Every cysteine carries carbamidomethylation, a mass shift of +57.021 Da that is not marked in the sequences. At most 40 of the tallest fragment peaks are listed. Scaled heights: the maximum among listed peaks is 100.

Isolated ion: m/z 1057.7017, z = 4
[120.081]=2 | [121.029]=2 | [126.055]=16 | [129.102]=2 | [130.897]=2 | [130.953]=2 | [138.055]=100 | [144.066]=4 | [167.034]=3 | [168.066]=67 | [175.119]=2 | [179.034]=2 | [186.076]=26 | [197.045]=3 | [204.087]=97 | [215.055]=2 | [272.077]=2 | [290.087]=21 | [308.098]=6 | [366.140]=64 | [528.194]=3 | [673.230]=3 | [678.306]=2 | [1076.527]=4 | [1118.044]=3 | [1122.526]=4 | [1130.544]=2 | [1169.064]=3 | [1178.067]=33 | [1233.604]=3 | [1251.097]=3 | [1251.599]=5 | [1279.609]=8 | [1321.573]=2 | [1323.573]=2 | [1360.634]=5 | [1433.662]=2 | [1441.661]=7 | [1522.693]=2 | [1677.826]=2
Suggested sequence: no reliable match

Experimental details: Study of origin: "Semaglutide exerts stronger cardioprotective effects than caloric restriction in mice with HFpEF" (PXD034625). Sample species: Mus musculus. Digestion of the proteins employed trypsin. Fragmentation was carried out by HCD.